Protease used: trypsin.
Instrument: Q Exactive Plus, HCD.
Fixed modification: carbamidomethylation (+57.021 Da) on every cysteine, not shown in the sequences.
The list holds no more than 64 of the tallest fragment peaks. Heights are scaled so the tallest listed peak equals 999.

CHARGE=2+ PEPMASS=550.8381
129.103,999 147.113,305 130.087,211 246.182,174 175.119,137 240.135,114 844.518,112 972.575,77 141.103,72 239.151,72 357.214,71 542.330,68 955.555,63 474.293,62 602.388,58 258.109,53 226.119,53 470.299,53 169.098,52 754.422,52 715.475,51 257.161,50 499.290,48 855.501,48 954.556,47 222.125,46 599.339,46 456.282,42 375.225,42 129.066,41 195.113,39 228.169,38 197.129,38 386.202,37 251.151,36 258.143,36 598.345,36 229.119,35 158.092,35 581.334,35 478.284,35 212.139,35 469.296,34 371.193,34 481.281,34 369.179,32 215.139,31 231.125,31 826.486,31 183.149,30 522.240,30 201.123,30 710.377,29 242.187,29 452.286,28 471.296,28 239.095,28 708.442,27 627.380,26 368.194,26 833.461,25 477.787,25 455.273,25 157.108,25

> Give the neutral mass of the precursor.
By the relation M = (m/z − 1.00728) × 2, M is 1099.662 Da.

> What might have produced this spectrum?
KQEIKVEVK, probability 99%

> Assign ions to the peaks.
129.103 -> y1-H2O | 130.087 -> y1-NH3 | 147.113 -> y1 | 201.123 -> int. VE-CO | 228.169 -> y2-H2O | 229.119 -> int. VE | 239.151 -> b2-H2O | 240.135 -> b2-NH3 | 242.187 -> int. IK | 246.182 -> y2 | 257.161 -> b2 | 258.109 -> int. QE | 357.214 -> y3-H2O | 368.194 -> b3-H2O | 369.179 -> b3-NH3 | 371.193 -> int. QEI | 375.225 -> y3 | 386.202 -> b3 | 456.282 -> y4-H2O | 470.299 -> int. EIKV | 471.296 -> a4 | 474.293 -> y4 | 477.787 -> b8 2+ | 478.284 -> y8-NH3 2+ | 481.281 -> b4-H2O | 499.290 -> b4 | 542.330 -> parent-NH3 2+ | 602.388 -> y5 | 627.380 -> b5 | 708.442 -> b6-H2O | 715.475 -> y6 | 844.518 -> y7 | 855.501 -> b7 | 954.556 -> b8 | 955.555 -> y8-NH3 | 972.575 -> y8

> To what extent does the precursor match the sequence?
Error +1.4 ppm vs. calculated m/z 550.8373.

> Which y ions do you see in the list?
y1, y2, y3, y4, y5, y6, y7 and y8.